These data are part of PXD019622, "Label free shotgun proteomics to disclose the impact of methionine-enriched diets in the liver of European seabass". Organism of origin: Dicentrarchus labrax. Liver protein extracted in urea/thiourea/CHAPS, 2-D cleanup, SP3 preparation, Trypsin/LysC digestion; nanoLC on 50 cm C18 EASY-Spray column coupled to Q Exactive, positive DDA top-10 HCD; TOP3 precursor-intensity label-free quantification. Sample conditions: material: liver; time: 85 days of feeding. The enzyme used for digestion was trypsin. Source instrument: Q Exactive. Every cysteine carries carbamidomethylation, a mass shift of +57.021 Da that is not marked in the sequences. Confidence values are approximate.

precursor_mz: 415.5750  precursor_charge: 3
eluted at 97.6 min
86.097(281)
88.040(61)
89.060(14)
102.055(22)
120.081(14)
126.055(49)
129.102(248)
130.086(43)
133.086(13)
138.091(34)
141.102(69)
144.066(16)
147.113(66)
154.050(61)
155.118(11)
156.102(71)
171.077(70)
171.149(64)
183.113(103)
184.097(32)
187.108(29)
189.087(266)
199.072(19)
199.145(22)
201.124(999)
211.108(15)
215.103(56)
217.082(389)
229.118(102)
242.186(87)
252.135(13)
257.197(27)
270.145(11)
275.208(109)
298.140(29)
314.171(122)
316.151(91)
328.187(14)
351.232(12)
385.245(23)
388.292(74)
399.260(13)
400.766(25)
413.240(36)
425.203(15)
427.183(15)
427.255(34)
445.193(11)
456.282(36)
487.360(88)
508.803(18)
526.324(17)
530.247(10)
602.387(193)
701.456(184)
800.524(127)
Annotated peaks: 147.11 -> y1, 275.21 -> y2, 388.29 -> y3, 487.36 -> y4, 602.39 -> y5, 701.46 -> y6, 351.23 -> y6^2+, 800.52 -> y7, 400.77 -> y7^2+, 508.80 -> y9^2+, 229.12 -> b2, 316.15 -> b3, 445.19 -> b4, 129.10 -> y1-18, 130.09 -> y1-17, 257.20 -> y2-18, 456.28 -> y8-18^2+, 211.11 -> b2-18, 298.14 -> b3-18, 427.18 -> b4-18, 88.04 -> a1, 201.12 -> a2, 171.15 -> internal-VV-28, 187.11 -> internal-VD-28, 189.09 -> internal-SE-28, 199.07 -> internal-SE-18, 199.15 -> internal-VV, 215.10 -> internal-VD, 217.08 -> internal-SE, 242.19 -> internal-LK, 314.17 -> internal-VVD, 328.19 -> internal-EVV, 413.24 -> internal-VVDV, 427.26 -> internal-VDVL, 86.10 -> imm(L/I), 102.06 -> imm(E)
Assignment: DLSEVVDVLKK
Estimated probability: 99%
Other candidates: none
PTMs: none
Calculated monoisotopic mass: 1243.7024 Da
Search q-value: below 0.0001
Protein match: EGF-like domain-containing protein (LOC127374539, A0A8C4H5Z3)
Protein positions: 68-78
Taxon: Dicentrarchus labrax
Neutral mass: 1243.703 Da
Residues whose order the peaks leave open: D1-L2